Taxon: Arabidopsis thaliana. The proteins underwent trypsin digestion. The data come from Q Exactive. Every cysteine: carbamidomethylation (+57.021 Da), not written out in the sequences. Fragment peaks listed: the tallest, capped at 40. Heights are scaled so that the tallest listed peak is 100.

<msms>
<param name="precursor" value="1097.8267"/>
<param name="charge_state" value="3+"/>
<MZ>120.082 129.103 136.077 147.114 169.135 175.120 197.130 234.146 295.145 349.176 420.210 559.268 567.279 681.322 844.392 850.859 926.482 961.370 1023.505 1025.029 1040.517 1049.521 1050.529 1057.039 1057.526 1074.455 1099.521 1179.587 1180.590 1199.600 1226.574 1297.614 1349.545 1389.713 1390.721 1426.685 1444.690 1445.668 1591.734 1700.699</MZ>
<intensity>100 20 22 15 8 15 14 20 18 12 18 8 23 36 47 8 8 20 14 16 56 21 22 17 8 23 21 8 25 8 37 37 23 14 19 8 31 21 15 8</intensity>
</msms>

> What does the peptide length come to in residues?
Number of residues: 30.

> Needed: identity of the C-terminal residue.
K, lysine.

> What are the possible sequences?
1. TGHPMCGGYISGMFGFFFAEGPVYNFADSK - 99%

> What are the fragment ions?
120.082 immonium F, 129.103 y1-H2O, 136.077 immonium Y, 147.114 y1, 169.135 PV-CO internal, 197.130 PV internal, 234.146 y2, 295.145 FF internal, 349.176 y3, 420.210 y4, 567.279 y5, 681.322 y6, 844.392 y7, 850.859 b16^2+, 961.370 b9, 1040.517 y9, 1074.455 b10, 1226.574 y11, 1297.614 y12, 1349.545 b13, 1426.685 y13-H2O, 1444.690 y13, 1591.734 y14, 1700.699 b16